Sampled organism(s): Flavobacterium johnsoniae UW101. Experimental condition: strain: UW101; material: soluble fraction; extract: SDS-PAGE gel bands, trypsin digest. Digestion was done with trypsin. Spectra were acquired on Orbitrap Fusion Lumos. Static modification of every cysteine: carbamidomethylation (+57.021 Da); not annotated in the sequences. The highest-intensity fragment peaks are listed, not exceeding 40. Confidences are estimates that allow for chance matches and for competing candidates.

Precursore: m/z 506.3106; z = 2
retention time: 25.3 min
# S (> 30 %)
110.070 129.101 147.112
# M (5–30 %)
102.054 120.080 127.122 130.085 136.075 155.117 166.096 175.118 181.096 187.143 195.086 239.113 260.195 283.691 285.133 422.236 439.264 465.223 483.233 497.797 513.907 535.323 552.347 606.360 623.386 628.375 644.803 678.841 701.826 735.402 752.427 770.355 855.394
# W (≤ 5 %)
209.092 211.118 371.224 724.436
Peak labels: y1 +K = 147.112, y2 +I = 260.195, b1 +[+26.0157]-K = 155.117, b4 +GQV = 439.264, b5 +L = 552.347, b6 +A = 623.386, b7 +E = 752.427, y1-H2O = 129.101, y1-NH3 = 130.085, y3-H2O = 371.224, b4-NH3 = 422.236, b5-NH3 = 535.323, b6-NH3 = 606.360, b7-NH3 = 735.402, a1 = 127.122, p-NH3^2 = 497.797, imm E = 102.054
Top candidate: [+26.0157]-KGQVLAEIK, probability 80%